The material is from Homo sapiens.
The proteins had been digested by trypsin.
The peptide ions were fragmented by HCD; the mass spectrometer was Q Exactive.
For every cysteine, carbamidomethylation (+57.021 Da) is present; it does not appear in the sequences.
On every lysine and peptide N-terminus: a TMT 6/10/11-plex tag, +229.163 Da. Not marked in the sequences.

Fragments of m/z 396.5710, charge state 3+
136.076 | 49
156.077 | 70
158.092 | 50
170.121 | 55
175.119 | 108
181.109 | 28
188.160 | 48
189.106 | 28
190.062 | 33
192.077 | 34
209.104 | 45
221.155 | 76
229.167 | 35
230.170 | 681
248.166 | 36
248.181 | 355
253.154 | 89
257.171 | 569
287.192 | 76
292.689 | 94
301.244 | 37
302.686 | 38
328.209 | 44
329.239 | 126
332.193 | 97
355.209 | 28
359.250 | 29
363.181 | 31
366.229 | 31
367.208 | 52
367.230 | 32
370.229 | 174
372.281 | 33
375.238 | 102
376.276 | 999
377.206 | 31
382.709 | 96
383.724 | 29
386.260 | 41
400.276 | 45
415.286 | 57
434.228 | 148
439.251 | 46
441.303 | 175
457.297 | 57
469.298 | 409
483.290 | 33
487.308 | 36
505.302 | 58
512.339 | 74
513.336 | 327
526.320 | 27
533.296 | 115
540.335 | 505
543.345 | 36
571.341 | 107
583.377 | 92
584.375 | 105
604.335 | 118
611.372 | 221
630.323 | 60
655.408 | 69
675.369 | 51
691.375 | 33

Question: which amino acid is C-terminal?
K (lysine).

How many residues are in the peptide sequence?
Peptide length = 7 residues.

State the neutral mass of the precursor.
The m/z less the proton mass (1.00728), all multiplied by 3, is 1186.691 Da.

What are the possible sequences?
M(ox)GVAAHK
Probability: 99%
Competing matches: none in contention

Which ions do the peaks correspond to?
| m/z | ion |
|---|---|
| 230.170 | cleaved tag |
| 257.171 | y_2^2 |
| 292.689 | y_3^2 |
| 328.209 | y_4^2 |
| 359.250 | y_1-17 |
| 370.229 | b_2-64 |
| 375.238 | p-64^3 |
| 376.276 | y_1 |
| 377.206 | b_1 |
| 434.228 | b_2 |
| 469.298 | b_3-64 |
| 505.302 | a_3 |
| 513.336 | y_2 |
| 533.296 | b_3 |
| 540.335 | b_4-64 |
| 584.375 | y_3 |
| 604.335 | b_4 |
| 611.372 | b_5-64 |
| 655.408 | y_4 |
| 675.369 | b_5 |